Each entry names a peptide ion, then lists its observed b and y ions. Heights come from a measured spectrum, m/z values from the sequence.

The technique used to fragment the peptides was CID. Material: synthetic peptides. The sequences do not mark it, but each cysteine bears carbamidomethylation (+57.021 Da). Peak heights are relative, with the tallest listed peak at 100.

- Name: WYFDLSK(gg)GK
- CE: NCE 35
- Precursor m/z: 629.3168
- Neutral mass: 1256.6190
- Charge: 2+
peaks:
204.1343;4.0 <y(2)>
350.1499;26.0 <b(2)>
446.2722;11.0 <y(3)>
454.7455;2.0 <y(7)++>
497.2183;9.0 <b(3)>
533.3042;28.0 <y(4)>
536.2771;4.0 <y(8)++>
556.2640;2.0 <b(8)++>
612.2453;24.0 <b(4)>
646.3882;15.0 <y(5)>
725.3293;9.0 <b(5)>
761.4152;26.0 <y(6)>
812.3614;3.0 <b(6)>
908.4836;100.0 <y(7)>
1054.4993;6.0 <b(7)>
1071.5469;7.0 <y(8)>
1111.5208;4.0 <b(8)>

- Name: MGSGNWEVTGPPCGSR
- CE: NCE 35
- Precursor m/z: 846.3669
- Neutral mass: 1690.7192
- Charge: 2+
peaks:
262.1510;1.0 <y(2)>
319.1725;3.0 <y(3)>
333.1227;1.0 <b(4)>
447.1656;7.0 <b(5)>
479.2031;3.0 <y(4)>
530.2480;1.0 <y(10)++>
576.2559;11.0 <y(5)>
623.2877;2.0 <y(11)++>
633.2449;6.0 <b(6)>
673.3086;90.0 <y(6)>
708.8199;4.0 <y(13)++>
730.3301;90.0 <y(7)>
752.3359;6.0 <y(14)++>
762.2875;9.0 <b(7)>
831.3777;100.0 <y(8)>
861.3560;8.0 <b(8)>
930.4462;45.0 <y(9)>
962.4036;20.0 <b(9)>
1019.4251;19.0 <b(10)>
1059.4888;39.0 <y(10)>
1116.4779;4.0 <b(11)>
1245.5681;19.0 <y(11)>
1359.6110;4.0 <y(12)>
1373.5613;3.0 <b(13)>
1416.6324;3.0 <y(13)>
1430.5828;2.0 <b(14)>
1517.6147;4.0 <b(15)>

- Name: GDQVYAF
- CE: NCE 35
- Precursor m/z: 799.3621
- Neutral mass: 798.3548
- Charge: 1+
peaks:
301.1143;9.4 <b(3)>
400.1867;30.2 <y(3)>
499.2551;3.1 <y(4)>
563.2460;50.0 <b(5)>
634.2831;100.0 <b(6)>